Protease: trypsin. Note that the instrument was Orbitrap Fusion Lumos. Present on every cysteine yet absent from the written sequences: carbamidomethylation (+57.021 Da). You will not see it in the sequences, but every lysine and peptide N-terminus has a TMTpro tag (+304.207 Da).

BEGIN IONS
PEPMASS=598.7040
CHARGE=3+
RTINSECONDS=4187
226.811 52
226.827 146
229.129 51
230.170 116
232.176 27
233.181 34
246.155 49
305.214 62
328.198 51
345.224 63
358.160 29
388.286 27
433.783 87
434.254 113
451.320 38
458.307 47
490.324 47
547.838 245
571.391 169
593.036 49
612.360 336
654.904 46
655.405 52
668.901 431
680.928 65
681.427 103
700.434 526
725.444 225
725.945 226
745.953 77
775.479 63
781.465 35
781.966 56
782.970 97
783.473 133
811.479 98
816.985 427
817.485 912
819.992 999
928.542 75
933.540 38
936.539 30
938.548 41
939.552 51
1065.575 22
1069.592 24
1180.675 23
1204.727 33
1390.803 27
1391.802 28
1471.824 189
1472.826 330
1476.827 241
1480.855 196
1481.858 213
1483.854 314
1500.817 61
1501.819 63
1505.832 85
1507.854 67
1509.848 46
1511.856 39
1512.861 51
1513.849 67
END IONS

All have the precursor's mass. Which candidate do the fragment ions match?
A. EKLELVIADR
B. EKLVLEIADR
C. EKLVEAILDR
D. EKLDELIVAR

Option D, EKLDELIVAR. Ion types: b and y; matched: 5 for A, 5 for B, 5 for C and 14 for D.

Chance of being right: 99%
Assignments:
246.155	y2
345.224	y3
458.307	y4
571.391	y5
700.434	y6
928.542	y8
680.928	y9 2+
434.254	b1
433.783	b2 2+
490.324	b3 2+
547.838	b4 2+
612.360	b5 2+
668.901	b6 2+
725.444	b7 2+
229.129	y2-NH3
328.198	y3-NH3
358.160	internal-LDE
305.214	whole tag
681.427	y9 2+ isotope
725.945	b7 2+ isotope